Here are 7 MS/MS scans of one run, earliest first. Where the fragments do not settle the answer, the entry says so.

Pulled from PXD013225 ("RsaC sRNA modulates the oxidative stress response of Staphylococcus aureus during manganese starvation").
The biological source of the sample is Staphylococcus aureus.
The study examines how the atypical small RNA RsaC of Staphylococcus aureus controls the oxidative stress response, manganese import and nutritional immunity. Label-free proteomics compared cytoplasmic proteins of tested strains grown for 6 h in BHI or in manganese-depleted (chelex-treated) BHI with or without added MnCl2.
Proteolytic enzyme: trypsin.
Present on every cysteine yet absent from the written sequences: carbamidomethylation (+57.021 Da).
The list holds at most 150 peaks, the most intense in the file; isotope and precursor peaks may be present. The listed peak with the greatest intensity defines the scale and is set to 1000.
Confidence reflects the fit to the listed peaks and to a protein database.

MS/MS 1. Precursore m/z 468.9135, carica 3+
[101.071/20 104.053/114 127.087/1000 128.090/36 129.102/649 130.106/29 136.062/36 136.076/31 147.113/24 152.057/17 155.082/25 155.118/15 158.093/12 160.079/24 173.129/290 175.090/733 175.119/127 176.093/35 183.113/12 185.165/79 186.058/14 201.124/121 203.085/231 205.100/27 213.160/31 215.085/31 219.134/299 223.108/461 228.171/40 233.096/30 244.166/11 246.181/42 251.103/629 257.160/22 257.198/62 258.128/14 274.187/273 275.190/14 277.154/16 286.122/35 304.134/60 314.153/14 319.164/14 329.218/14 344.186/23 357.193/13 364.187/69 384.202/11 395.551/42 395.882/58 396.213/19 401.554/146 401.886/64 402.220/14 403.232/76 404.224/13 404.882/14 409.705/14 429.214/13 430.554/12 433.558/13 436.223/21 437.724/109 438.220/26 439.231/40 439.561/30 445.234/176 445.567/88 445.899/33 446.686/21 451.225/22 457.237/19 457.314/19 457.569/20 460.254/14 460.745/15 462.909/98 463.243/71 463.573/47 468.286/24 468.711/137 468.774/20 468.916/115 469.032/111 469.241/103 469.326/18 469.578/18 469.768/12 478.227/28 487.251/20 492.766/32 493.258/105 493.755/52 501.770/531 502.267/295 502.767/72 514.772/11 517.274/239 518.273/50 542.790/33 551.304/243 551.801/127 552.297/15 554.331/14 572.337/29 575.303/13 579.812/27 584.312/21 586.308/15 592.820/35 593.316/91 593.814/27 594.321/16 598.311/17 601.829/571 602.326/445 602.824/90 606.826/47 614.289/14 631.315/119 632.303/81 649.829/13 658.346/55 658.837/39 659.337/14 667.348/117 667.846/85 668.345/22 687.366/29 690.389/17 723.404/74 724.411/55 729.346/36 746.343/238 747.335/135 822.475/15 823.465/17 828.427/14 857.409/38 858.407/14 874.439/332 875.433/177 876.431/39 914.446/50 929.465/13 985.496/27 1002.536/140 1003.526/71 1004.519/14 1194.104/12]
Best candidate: AMTVKKDNNEVR (99%)
Chemical formula: C57H101N19O20S
Precursor error: -0.3 ppm
Intensity explained: 55%
Organism: Staphylococcus aureus
Explained peaks:
y1	175.119
y2	274.187
y3	403.232
y4	517.274
y5	631.315
y6	746.343
y7	874.439
y7(2+)	437.724
y8	1002.536
y8(2+)	501.770
y9(2+)	551.304
y10(2+)	601.829
y10(3+)	401.554
y11(2+)	667.348
y11(3+)	445.234
b2	203.085
b3	304.134
y1-NH3	158.093
y2-NH3	257.160
y5-NH3	614.289
y7-NH3	857.409
y7-NH3(2+)	429.214
y8-H2O(2+)	492.766
y8-NH3(2+)	493.258
y9-NH3(2+)	542.790
y10-H2O(2+)	592.820
y10-NH3(2+)	593.316
y11-H2O(2+)	658.346
y11-NH3(2+)	658.837
b3-H2O	286.122
b8-NH3(2+)	436.223
a2	175.090
precursor-H2O(3+)	462.909
precursor(3+)	468.916
int TV-CO	173.129
int TV-H2O	183.113
int TV	201.124
int MT-CO	205.100
int MT-H2O	215.085
int VK	228.171
int MT	233.096
int KK	257.198
int TVK	329.218
int TVKK	457.314
imm M	104.053
a2 isotope	176.093
y2 isotope	275.190
y10(3+) isotope	401.886
y10(3+) 2nd isotope	402.220
y11(3+) isotope	445.567
y11(3+) 2nd isotope	445.899
precursor-H2O(3+) isotope	463.243
precursor-H2O(3+) 2nd isotope	463.573
y8-NH3(2+) isotope	493.755
y4 isotope	518.273
y9(2+) isotope	551.801
y10-NH3(2+) isotope	593.814
y10-NH3(2+) 2nd isotope	594.321
y10(2+) isotope	602.326
y10(2+) 2nd isotope	602.824
y11-NH3(2+) isotope	659.337
y11(2+) isotope	667.846
y11(2+) 2nd isotope	668.345
y7-NH3 isotope	858.407

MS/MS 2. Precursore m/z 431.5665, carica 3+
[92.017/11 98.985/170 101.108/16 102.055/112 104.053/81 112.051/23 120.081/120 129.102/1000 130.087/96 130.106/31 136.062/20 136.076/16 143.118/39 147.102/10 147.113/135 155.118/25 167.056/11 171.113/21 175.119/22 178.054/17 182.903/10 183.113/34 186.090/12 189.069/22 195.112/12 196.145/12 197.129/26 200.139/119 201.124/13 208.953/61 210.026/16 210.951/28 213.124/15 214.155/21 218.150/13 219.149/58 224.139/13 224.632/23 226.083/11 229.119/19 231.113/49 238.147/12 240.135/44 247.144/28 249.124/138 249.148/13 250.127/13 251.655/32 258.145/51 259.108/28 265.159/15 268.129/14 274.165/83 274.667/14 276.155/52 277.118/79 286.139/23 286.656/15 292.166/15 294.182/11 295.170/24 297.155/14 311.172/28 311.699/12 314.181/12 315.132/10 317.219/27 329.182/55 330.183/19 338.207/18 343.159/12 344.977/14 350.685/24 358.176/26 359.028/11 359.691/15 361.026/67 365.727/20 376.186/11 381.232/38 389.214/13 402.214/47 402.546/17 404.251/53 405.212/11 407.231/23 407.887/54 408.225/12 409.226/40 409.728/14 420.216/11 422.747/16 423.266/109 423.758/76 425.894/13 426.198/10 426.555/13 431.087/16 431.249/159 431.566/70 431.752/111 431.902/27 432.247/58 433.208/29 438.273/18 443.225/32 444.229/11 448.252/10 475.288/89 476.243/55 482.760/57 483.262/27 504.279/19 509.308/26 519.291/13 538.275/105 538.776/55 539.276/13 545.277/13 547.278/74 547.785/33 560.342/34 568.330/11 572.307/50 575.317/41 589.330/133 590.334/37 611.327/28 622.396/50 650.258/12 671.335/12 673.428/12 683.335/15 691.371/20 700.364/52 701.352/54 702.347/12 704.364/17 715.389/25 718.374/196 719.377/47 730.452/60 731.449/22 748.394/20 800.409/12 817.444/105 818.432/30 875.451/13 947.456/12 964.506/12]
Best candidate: AKEFVENAKEK (99%)
Chemical formula: C57H93N15O19
Precursor error: +0.4 ppm
Intensity explained: 55%
Organism: Staphylococcus aureus
Explained peaks:
y1	147.113
y2	276.155
y3	404.251
y4	475.288
y4(2+)	238.147
y5	589.330
y5(2+)	295.170
y6	718.374
y6(2+)	359.691
y7	817.444
y7(2+)	409.226
y8	964.506
y8(2+)	482.760
y9(2+)	547.278
y10(2+)	611.327
y10(3+)	407.887
b2	200.139
b3	329.182
b5	575.317
b6	704.364
y1-H2O	129.102
y1-NH3	130.087
y2-H2O	258.145
y5-NH3	572.307
y5-NH3(2+)	286.656
y6-H2O	700.364
y6-NH3	701.352
y6-H2O(2+)	350.685
y9-H2O(2+)	538.275
b2-NH3	183.113
b3-H2O	311.172
precursor-NH3(3+)	425.894
precursor(3+)	431.566
int NAK	314.181
int ENA	315.132
int VEN	343.159
int EFV-H2O	358.176
int EFV	376.186
int KEF	405.212
int ENAK	443.225
int KEFV	504.279
imm K	101.108
imm E	102.055
imm F	120.081
y1-H2O isotope	130.106
b3 isotope	330.183
y10(3+) isotope	408.225
y7(2+) isotope	409.728
precursor(3+) isotope	431.902
int ENAK isotope	444.229
y8(2+) isotope	483.262
y9-H2O(2+) isotope	538.776
y9-H2O(2+) 2nd isotope	539.276
y5 isotope	590.334
y6 isotope	719.377

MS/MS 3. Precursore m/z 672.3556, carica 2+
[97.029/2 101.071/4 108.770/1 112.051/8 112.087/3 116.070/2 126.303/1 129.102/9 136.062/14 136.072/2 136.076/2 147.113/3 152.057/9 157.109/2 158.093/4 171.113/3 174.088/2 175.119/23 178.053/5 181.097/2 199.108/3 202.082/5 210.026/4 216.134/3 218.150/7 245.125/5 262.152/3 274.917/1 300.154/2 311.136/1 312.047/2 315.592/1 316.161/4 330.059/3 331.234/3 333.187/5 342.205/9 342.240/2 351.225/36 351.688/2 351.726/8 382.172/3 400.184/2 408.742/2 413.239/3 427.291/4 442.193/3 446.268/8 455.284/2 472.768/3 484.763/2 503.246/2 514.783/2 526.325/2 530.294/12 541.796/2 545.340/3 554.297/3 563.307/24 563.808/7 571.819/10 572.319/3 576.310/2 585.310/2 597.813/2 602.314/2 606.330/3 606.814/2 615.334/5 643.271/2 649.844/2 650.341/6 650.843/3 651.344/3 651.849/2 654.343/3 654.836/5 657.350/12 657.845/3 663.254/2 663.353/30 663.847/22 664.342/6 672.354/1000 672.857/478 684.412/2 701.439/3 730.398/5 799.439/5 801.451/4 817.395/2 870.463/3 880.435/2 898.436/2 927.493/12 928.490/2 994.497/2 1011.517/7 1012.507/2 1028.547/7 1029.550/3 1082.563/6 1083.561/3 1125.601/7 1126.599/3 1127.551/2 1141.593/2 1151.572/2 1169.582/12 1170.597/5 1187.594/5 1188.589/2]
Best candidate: GGSPTGADRVLASR (99%)
Chemical formula: C54H94N20O20
Precursor error: +1.0 ppm
Intensity explained: 87%
Organism: Staphylococcus aureus
Explained peaks:
y1	175.119
y2	262.152
y3	333.187
y4	446.268
y5	545.340
y6	701.439
y7(2+)	408.742
y9(2+)	472.768
y11(2+)	571.819
y12(2+)	615.334
b3	202.082
b5	400.184
b8	643.271
b10	898.436
b11	1011.517
b12	1082.563
b13	1169.582
b13(2+)	585.310
y1-H2O	157.109
y1-NH3	158.093
y2-NH3	245.125
y3-NH3	316.161
y6-NH3	684.412
y7-NH3	799.439
y8-NH3	870.463
y9-NH3	927.493
y10-NH3	1028.547
y10-NH3(2+)	514.783
y11-NH3	1125.601
y11-NH3(2+)	563.307
y12-H2O(2+)	606.330
y12-NH3(2+)	606.814
b5-H2O	382.172
b10-H2O	880.435
b11-NH3	994.497
b13-H2O	1151.572
a3	174.088
a13	1141.593
precursor-H2O(2+)	663.353
precursor-NH3(2+)	663.847
precursor(2+)	672.354
int PT-CO	171.113
int PT-H2O	181.097
int PT	199.108
int PTGAD	442.193
imm R-NH3	112.087
y11-NH3(2+) isotope	563.808
y11(2+) isotope	572.319
precursor-NH3(2+) isotope	664.342
precursor(2+) isotope	672.857
y9-NH3 isotope	928.490
y10-NH3 isotope	1029.550
b12 isotope	1083.561
y11-NH3 isotope	1126.599

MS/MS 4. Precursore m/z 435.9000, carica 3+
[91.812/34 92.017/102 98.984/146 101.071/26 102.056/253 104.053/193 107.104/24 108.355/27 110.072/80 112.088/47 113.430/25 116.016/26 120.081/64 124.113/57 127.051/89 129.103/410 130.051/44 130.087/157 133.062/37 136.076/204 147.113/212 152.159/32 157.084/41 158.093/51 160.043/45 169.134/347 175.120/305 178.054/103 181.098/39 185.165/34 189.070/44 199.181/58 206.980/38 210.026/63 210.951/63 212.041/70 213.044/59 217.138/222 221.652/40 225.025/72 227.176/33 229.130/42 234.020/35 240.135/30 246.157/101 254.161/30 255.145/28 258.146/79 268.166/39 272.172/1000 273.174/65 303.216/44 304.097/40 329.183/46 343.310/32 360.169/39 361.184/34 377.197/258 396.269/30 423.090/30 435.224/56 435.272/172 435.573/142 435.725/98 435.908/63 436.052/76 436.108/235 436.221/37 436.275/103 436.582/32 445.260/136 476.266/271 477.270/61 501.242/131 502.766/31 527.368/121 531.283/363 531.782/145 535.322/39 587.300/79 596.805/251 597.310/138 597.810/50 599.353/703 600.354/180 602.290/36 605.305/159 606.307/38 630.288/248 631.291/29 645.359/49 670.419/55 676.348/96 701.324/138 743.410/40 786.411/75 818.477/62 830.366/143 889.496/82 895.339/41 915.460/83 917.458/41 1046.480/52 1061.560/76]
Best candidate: IMGDASTRVVEK (99%)
Chemical formula: C54H96N16O19S
Precursor error: +1.8 ppm
Intensity explained: 25%
Organism: Staphylococcus aureus
Explained peaks:
y1	147.113
y7	818.477
y8(2+)	445.260
y9(2+)	502.766
y10	1061.560
y10(2+)	531.283
y11(2+)	596.805
y1-H2O	129.103
y1-NH3	130.087
y2-H2O	258.146
a2	217.138
imm E	102.056
imm M	104.053
imm R-NH3	112.088
y10(2+) isotope	531.782
y11(2+) isotope	597.310
y11(2+) 2nd isotope	597.810
Likely also present: TRNEEAEVMAR (3+, m/z 435.88): y1 175.120, y2 246.157, y3 377.197, y4 476.266, b4 501.242, y5 605.305, b5 630.288, y6 676.348, b6 701.324, b7 830.366

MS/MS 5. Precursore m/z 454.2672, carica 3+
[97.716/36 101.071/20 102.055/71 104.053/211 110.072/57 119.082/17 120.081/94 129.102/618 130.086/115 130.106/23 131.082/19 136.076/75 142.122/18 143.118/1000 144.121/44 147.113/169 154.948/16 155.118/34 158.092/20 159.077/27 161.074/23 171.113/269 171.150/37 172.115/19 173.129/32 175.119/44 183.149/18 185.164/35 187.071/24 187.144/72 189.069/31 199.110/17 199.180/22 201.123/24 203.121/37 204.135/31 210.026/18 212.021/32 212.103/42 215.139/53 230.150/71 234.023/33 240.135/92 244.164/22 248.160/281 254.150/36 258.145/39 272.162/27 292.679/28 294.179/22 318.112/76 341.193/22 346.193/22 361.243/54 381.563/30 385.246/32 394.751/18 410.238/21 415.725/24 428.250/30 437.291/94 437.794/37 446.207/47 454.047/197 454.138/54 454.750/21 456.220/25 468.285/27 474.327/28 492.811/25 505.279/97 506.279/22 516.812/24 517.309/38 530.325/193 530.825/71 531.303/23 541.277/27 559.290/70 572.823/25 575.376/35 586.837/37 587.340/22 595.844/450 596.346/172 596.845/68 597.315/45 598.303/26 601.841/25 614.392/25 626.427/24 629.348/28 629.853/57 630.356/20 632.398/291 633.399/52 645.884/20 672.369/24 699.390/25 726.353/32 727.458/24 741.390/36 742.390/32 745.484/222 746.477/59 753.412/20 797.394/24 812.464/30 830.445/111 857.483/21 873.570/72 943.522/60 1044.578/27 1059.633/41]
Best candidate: AVMGEKIGTLITK (99%)
Chemical formula: C60H109N15O18S
Precursor error: +0.1 ppm
Intensity explained: 70%
Organism: Staphylococcus aureus
Explained peaks:
y1	147.113
y2	248.160
y3	361.243
y4	474.327
y5	575.376
y6	632.398
y7	745.484
y8	873.570
y8(2+)	437.291
y10	1059.633
y10(2+)	530.325
y11(2+)	595.844
b2	171.113
y1-H2O	129.102
y1-NH3	130.086
y2-H2O	230.150
y6-H2O	614.392
y9-H2O(2+)	492.811
y11-H2O(2+)	586.837
b6-H2O	598.303
a2	143.118
int GT-CO	131.082
int GT	159.077
int MG-CO	161.074
int GE	187.071
int TL-CO	187.144
int MG	189.069
int TL	215.139
int EK-H2O	240.135
int IGT-H2O	254.150
int EK	258.145
int IGT	272.162
int MGE	318.112
int IGTL	385.246
int GEKI	428.250
int MGEK	446.207
imm E	102.055
imm M	104.053
y1-H2O isotope	130.106
a2 isotope	144.121
b2 isotope	172.115
y8(2+) isotope	437.794
y10(2+) isotope	530.825
y11-H2O(2+) isotope	587.340
y11(2+) isotope	596.346
y11(2+) 2nd isotope	596.845
y6 isotope	633.399

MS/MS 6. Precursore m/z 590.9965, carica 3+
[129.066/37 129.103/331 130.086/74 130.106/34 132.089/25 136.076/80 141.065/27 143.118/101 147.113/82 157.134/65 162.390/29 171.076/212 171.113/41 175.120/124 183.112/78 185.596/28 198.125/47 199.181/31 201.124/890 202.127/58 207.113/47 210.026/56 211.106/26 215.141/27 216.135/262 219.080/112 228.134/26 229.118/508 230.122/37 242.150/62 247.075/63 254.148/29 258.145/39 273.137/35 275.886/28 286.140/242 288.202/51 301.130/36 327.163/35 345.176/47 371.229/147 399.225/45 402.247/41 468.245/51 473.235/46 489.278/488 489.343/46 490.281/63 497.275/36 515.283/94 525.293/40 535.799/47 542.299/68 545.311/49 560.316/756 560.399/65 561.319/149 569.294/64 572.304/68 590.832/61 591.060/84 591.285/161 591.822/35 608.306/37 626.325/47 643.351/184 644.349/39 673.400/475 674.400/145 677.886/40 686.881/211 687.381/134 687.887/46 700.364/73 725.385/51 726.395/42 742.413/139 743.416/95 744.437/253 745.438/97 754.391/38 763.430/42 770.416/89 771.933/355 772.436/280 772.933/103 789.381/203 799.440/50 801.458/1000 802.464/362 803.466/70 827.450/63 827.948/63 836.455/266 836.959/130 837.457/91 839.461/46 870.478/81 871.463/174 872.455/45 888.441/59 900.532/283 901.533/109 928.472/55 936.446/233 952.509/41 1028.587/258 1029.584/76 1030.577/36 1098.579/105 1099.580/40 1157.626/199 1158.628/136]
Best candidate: VEGISKEQVGALASNIR (99%)
Chemical formula: C75H131N23O26
Precursor error: +2.3 ppm
Intensity explained: 70%
Organism: Staphylococcus aureus
Explained peaks:
y1	175.120
y2	288.202
y3	402.247
y4	489.278
y5	560.316
y6	673.400
y7	744.437
y8	801.458
y9	900.532
y10	1028.587
y11	1157.626
y13(2+)	686.881
y15(2+)	771.933
y16(2+)	836.455
b2	229.118
b3	286.140
b4	399.225
b11	1098.579
y5-H2O	542.299
y16-H2O(2+)	827.450
b2-H2O	211.106
b5-H2O	468.245
b7-H2O	725.385
b9-H2O	952.509
a2	201.124
a3	258.145
a4	371.229
int GA	129.066
int GI-CO	143.118
int GI	171.113
int SK-H2O	198.125
int SK	216.135
int QV	228.134
int GAL	242.150
int SKE	345.176
int SKEQ	473.235
a2 isotope	202.127
b2 isotope	230.122
y4 isotope	490.281
y5 isotope	561.319
y6 isotope	674.400
y13(2+) isotope	687.381
y13(2+) 2nd isotope	687.887
y7 isotope	745.438
y15(2+) isotope	772.436
y15(2+) 2nd isotope	772.933
y8 isotope	802.464
y8 2nd isotope	803.466
y16-H2O(2+) isotope	827.948
y16(2+) isotope	836.959
y16(2+) 2nd isotope	837.457
y9 isotope	901.533
y10 isotope	1029.584
b11 isotope	1099.580
y11 isotope	1158.628

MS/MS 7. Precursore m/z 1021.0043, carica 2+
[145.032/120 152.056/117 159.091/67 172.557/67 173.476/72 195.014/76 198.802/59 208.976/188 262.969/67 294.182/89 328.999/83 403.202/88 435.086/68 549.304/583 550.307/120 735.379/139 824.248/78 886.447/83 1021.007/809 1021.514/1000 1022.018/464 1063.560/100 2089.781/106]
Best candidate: VYSEEGANKSGLAWPSAFK (60%)
Explained peaks:
y2	294.182
y5	549.304
y6	735.379
y10	1063.560
precursor(2+)	1021.007
imm W	159.091
y5 isotope	550.307
precursor(2+) isotope	1021.514
precursor(2+) 2nd isotope	1022.018